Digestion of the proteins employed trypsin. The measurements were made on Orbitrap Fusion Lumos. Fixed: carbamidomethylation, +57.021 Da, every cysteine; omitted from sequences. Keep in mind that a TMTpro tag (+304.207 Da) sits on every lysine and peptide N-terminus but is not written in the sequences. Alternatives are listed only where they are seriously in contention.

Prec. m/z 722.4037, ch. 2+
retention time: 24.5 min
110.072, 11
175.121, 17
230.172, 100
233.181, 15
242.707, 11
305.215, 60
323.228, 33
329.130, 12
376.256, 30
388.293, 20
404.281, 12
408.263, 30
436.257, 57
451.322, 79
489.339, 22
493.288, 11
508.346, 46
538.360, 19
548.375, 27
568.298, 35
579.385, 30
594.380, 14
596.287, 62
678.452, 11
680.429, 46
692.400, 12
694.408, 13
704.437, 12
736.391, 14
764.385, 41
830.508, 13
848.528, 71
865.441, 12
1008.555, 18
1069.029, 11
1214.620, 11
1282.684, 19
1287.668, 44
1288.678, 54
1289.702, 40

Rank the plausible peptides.
MCPATQK (very high, 98%)

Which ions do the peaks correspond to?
{"305.22": "tag ion", "329.13": "internal-CPA", "408.26": "a1+", "436.26": "b1+", "451.32": "y1+", "568.30": "a2+", "579.39": "y2+", "596.29": "b2+", "680.43": "y3+", "736.39": "a4+", "764.39": "b4+", "830.51": "y5-H2O+", "848.53": "y5+", "865.44": "b5+", "1008.56": "y6+"}

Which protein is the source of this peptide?
Pinin (Pnn, O35691), residues 247 to 253.